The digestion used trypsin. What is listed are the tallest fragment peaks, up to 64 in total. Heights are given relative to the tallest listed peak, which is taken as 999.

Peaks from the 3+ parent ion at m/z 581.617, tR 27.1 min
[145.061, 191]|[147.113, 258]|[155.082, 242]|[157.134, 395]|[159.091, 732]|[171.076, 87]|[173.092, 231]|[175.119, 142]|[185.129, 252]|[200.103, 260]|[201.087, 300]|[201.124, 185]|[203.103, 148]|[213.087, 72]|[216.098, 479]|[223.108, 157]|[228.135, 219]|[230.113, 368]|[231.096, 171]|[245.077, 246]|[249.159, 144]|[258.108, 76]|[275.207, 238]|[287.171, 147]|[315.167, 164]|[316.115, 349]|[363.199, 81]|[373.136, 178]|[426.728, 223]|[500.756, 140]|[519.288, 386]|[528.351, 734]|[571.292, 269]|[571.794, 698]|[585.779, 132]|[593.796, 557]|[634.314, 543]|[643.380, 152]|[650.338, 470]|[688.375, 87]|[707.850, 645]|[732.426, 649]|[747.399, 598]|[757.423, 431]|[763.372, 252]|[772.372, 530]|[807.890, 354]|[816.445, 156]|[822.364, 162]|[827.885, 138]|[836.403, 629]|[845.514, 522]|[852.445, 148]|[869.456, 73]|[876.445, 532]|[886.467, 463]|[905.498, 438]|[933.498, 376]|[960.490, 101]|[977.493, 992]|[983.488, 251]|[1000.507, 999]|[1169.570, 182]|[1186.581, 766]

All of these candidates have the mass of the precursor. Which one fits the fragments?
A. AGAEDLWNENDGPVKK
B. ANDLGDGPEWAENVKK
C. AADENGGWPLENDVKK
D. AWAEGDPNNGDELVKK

Option: A; peptide: AGAEDLWNENDGPVKK. How many b and y ions does each candidate match? 16 for A, 3 for B, 4 for C and 4 for D.

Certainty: very strong, 99%
Fragment ions: 147.113 [y1], 155.082 [int(GP)], 159.091 [imm. W], 173.092 [int(AE-CO)], 200.103 [b3], 201.087 [int(AE)], 245.077 [int(ED)], 258.108 [int(GAE)], 275.207 [y2], 316.115 [int(AED)], 373.136 [int(GAED)], 500.756 [y9^2+], 528.351 [y5], 593.796 [y10^2+], 643.380 [y6], 650.338 [y11^2+], 707.850 [y12^2+], 757.423 [y7], 763.372 [y13-H2O^2+], 772.372 [y13^2+], 807.890 [y14^2+], 827.885 [y15-NH3^2+], 836.403 [y15^2+], 886.467 [y8], 983.488 [y9-NH3], 1000.507 [y9], 1186.581 [y10]